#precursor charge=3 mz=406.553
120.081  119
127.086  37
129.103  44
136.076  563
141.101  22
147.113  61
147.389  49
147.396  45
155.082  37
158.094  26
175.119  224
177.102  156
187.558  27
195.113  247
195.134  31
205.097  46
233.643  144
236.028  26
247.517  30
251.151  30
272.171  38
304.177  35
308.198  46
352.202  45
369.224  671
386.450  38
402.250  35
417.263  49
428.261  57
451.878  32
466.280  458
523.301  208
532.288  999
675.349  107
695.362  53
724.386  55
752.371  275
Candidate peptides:
  RFIDYGPPPR (0.99)
Modifications: none
Calculated monoisotopic mass: 1216.6353 Da
Cleavages seen: 8 of 9
Organism: Trichoplusia ni
Neutral mass: 1216.637 Da
Order not shown by the fragments: R1-F2
Interpreted peaks: 120.08 -> Imm-F, 127.09 -> int(GP-CO), 136.08 -> Imm-Y, 155.08 -> int(GP), 158.09 -> y1-NH3, 175.12 -> y1, 195.11 -> int(PP), 233.64 -> y4 2+, 272.17 -> y2, 304.18 -> b2, 352.20 -> y3-NH3, 369.22 -> y3, 417.26 -> b3, 466.28 -> y4, 523.30 -> y5, 532.29 -> b4, 695.36 -> b5, 752.37 -> b6

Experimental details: Organisms in this study: Spodoptera frugiperda and Trichoplusia ni. Proteolytic enzyme: trypsin. Where isotope peaks gave a fragment's charge, it was converted to its singly charged m/z.